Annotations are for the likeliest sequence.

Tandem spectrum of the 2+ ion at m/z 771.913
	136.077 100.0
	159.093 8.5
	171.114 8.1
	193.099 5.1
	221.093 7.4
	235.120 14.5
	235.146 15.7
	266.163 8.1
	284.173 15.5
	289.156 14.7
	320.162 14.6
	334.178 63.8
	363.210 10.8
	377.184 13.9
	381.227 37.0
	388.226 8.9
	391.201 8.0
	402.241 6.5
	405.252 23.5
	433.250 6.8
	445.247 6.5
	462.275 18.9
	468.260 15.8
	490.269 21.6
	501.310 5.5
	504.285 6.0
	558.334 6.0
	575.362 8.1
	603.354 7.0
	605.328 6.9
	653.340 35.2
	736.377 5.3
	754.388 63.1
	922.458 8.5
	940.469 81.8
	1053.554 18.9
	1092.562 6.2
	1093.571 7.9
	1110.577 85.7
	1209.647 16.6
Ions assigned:
284.17,y2 +HK
381.23,y3 +P
468.26,y4 +S
653.34,y6 +GQ
754.39,y7 +T
940.47,y8 +W
1053.55,y9 +L
1110.58,y10 +G
1209.65,y11 +V
605.33,y11^2+
171.11,b2 +IG
334.18,b3 +Y
433.25,b4 +V
490.27,b5 +G
603.35,b6 +L
266.16,y2-18
736.38,y7-18
922.46,y8-18
1092.56,y10-18
405.25,a4
462.28,a5
575.36,a6
193.10,internal GY-28
221.09,internal GY
235.12,internal PH
320.16,internal GYV
377.18,internal GYVG
136.08,imm. Y
159.09,imm. W
1093.57,y10-18 isotope
Peptide candidates: {"IGYVGLWTGQSPHK": 0.99}
Molecular formula: C72H107N19O19; Calculated monoisotopic mass: 1541.7991 Da; Organism: Homo sapiens; Order not shown by the fragments: I1-G2, G9-Q10, H13-K14

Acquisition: Biological source: Homo sapiens. Fragmented by HCD.